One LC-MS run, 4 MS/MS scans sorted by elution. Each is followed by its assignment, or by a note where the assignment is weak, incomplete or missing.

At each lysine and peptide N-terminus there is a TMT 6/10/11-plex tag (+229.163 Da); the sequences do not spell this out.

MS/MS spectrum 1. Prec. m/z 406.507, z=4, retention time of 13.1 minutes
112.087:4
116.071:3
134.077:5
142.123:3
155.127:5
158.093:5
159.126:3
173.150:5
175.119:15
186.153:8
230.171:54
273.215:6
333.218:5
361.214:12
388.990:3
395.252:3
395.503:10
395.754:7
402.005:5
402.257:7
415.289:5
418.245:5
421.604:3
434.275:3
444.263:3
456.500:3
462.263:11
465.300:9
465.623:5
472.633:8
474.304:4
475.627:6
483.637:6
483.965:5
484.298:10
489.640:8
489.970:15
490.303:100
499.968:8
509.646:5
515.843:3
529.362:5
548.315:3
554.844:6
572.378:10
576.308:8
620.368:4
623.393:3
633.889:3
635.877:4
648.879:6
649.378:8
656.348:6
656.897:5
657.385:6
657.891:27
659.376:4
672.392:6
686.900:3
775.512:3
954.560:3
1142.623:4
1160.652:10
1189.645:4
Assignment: MTNTKGKR
How sure: 45%
Lower-ranked matches: none
Fragment annotation:
- immonium R-NH3, 112.087
- y1-NH3, 158.093
- y1, 175.119
- whole tag, 230.171
- a1, 333.218
- b1, 361.214
- p-H2O^4, 402.005
- p-NH3^4, 402.257
- y7^3, 421.604
- a2, 434.275
- b2, 462.263
- b7^3, 483.637
- y5-NH3^2, 515.843
- a3, 548.315
- y3-NH3, 572.378
- b3, 576.308
- y7-NH3^2, 623.393

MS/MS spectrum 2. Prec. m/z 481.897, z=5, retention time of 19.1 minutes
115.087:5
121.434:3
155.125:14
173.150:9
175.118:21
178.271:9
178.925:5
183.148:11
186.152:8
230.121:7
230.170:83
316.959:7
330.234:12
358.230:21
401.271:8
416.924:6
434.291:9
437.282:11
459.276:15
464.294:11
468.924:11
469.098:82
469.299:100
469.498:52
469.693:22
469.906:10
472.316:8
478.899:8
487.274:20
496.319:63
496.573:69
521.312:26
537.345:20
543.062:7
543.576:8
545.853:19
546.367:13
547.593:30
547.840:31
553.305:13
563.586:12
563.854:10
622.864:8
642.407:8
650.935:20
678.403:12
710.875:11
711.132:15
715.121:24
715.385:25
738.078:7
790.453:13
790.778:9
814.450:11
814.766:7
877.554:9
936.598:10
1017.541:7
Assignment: QEM[Oxidation]KNPISNKKR
How sure: 40%
Lower-ranked matches: none
Fragment annotation:
- y1, 175.118
- whole tag, 230.170
- a1, 330.234
- b1, 358.230
- y7^3, 434.291
- a2, 459.276
- p-CH4SO^5, 469.098
- p-CH4SO^5 isotope, 469.299
- p-CH4SO^5 2nd isotope, 469.498
- b2, 487.274
- y5-NH3^2, 537.345
- y5^2, 545.853
- b5^2, 553.305
- y7-NH3^2, 642.407
- y7^2, 650.935

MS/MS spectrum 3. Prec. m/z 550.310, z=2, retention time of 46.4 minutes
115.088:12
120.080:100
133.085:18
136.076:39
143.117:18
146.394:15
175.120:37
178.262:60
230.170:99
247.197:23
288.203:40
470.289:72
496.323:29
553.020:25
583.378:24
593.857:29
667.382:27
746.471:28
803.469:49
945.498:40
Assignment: unidentified

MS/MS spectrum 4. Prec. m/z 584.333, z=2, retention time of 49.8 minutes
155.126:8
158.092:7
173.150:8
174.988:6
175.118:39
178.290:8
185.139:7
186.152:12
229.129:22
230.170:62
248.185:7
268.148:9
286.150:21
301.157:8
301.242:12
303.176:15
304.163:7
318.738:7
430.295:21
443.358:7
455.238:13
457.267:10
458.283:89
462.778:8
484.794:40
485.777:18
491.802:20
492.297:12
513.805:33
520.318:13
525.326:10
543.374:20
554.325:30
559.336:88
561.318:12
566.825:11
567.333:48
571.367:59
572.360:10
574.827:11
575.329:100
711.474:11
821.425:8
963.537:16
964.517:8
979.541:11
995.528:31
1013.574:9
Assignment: no reliable match

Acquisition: Organisms in this study: Homo sapiens and Rattus norvegicus. The proteins had been digested by Arg-C. Recorded with HCD fragmentation (instrument: Orbitrap Fusion Lumos).